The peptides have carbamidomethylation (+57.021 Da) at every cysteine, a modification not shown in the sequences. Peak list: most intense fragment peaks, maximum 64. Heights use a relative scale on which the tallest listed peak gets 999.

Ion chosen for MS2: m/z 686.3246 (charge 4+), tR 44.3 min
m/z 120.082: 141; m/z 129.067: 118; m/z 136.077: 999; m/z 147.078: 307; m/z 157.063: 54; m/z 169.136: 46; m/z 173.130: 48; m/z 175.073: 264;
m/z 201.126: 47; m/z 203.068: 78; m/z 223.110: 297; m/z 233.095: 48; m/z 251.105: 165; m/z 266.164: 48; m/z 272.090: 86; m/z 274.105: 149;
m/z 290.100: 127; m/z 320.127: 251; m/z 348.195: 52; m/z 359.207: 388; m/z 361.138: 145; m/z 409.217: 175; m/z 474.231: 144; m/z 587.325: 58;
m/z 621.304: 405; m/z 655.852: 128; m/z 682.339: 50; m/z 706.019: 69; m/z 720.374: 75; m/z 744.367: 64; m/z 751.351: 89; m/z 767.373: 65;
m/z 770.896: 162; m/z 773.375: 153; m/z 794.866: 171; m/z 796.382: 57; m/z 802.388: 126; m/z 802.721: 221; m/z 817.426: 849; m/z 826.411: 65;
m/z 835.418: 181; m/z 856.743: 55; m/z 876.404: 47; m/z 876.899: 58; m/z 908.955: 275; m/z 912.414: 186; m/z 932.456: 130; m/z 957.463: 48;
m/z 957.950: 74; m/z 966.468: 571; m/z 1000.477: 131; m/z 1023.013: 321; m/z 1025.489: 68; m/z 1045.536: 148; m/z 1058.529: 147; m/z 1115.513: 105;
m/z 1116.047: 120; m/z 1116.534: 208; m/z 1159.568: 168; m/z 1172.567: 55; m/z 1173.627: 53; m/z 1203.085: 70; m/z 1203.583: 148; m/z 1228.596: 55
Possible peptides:
- SSYSSDALDFETEHKLDPVFDSPR, 0.99
Mods: none
Formula: C120H176N30O44
Theoretical neutral mass: 2741.2457 Da
Protein match: SUN domain-containing protein 1 (SUN1, O94901)
Protein's organism: Homo sapiens
Observed mass: 2741.269 Da
Peak annotations: 136.077: imm. Y | 817.426: y7 | 966.468: y16(2+) | 621.304: y5 | 359.207: y3 | 1023.013: y17(2+) | 147.078: a2 | 223.110: internal-SY-CO | 908.955: y15(2+) | 175.073: b2 | 320.127: b3-H2O | 802.721: y21(3+) isotope | 835.418: y14(2+) | 409.217: y7(2+) | 1159.568: y20(2+) | 251.105: internal-SY | 770.896: y13(2+) | 773.375: y20(3+) | 274.105: internal-SDA | 1045.536: y9 | 1203.583: y21(2+) isotope | 1058.529: y18(2+) | 361.138: internal-SSDA | 474.231: y4 | 120.082: imm. F | 932.456: y8 | 655.852: y11(2+) | 290.100: internal-SSD | 802.388: y21(3+) | 1116.047: y19(2+) | 272.090: internal-SSD-H2O | 203.068: internal-SD | 720.374: y6 | 957.950: y16-NH3(2+) | 1203.085: y21(2+) | 706.019: y18(3+) | 826.411: y14-H2O(2+) | 744.367: y19(3+) | 587.325: y10(2+) | 856.743: y22(3+) | 157.063: b2-H2O | 1173.627: y10 | 682.339: y17(3+) | 957.463: y16-H2O(2+) | 266.164: internal-HK | 233.095: internal-SY-H2O

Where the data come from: Sample from Homo sapiens. Which fragmentation method? HCD.